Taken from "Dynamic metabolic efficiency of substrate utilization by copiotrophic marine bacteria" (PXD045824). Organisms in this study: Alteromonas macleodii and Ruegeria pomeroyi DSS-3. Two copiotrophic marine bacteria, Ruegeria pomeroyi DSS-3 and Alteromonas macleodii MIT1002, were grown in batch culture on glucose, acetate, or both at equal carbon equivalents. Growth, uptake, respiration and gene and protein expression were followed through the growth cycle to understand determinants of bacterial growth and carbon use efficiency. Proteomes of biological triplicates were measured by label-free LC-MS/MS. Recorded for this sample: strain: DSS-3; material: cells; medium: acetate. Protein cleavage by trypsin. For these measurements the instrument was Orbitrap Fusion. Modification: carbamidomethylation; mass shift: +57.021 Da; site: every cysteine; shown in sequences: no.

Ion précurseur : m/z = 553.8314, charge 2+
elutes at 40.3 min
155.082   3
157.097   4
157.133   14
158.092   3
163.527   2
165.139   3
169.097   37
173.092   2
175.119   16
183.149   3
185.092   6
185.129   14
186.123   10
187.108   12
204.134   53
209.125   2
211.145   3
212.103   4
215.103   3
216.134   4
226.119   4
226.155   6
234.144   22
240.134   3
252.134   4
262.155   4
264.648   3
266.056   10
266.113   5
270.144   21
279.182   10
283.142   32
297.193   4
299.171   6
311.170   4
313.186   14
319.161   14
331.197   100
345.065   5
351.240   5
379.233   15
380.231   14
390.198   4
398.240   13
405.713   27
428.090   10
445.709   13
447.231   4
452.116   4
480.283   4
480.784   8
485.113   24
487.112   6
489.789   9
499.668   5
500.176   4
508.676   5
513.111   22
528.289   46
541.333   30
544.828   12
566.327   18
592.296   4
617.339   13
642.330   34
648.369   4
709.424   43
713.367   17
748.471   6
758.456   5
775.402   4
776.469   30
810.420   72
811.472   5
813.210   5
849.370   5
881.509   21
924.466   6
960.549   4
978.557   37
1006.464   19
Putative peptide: KPATPAPLPSK
ID confidence: 0.99
Mods: none
Elemental formula: C51H87N13O14
Theoretical neutral mass: 1105.6495 Da
Mass error: -1.2 ppm
Share of listed intensity explained: 41%
Bond coverage: 8 of 10
Matched peaks: 331.197 (y3) | 709.424 (y7) | 978.557 (y10) | 541.333 (y5) | 776.469 (b8) | 234.144 (y2) | 270.144 (int(PAT)) | 881.509 (y9) | 566.327 (b6) | 379.233 (int(PAPL)) | 313.186 (y3-H2O) | 380.231 (b4-H2O) | 398.240 (b4) | 544.828 (p-H2O²⁺) | 279.182 (b3-H2O) | 489.789 (y10²⁺) | 480.784 (b10²⁺) | 226.155 (b2) | 748.471 (a8) | 758.456 (b8-H2O) | 216.134 (y2-H2O) | 297.193 (b3) | 960.549 (b10) | 252.134 (int(PAT-H2O)) | 209.125 (b2-NH3)
Probably co-isolated: LANPANPGQAR [z=2] - 175.119 (y1) | 185.129 (b2) | 299.171 (b3) | 528.289 (y5) | 642.330 (y6) | 713.367 (y7) | 810.420 (y8) | 924.466 (y9)